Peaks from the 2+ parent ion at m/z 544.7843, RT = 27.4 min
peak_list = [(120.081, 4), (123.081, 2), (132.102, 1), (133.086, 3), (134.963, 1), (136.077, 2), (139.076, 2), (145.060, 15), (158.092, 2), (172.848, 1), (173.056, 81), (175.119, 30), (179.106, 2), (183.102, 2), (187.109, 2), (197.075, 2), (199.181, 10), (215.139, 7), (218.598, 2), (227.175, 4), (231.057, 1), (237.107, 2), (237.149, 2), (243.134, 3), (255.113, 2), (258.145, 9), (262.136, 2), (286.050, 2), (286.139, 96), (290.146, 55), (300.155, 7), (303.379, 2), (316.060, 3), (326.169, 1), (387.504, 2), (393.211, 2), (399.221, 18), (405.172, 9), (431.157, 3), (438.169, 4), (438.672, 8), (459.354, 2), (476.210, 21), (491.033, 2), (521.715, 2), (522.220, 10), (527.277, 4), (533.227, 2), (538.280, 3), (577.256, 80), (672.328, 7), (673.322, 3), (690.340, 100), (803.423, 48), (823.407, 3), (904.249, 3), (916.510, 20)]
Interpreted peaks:
175.119  y1 +R
290.146  y2 +D
405.172  y3 +D
476.210  y4 +A
577.256  y5 +T
690.340  y6 +L
803.423  y7 +L
916.510  y8 +L
173.056  b1 +(carb)-Q(deam)
286.139  b2 +L
399.221  b3 +L
158.092  y1-NH3
672.328  y6-H2O
393.211  y7-H2O++
145.060  a1
258.145  a2
199.181  LL-CO internal
215.139  LT internal
227.175  LL internal
Proposed sequence: (carb)-Q(deam)LLLTADDR, probability 99%
Calculated mass: 1087.5510 Da | Mass error: +2.8 ppm | Backbone bonds with an ion: 8 of 8 | Protein match: Fructose-bisphosphate aldolase A (ALDOA, P04075) | Position in protein: 61-69 | Stretches of unproven order: none

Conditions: Species: Homo sapiens. Protein cleavage by trypsin. The technique used to fragment the peptides was HCD.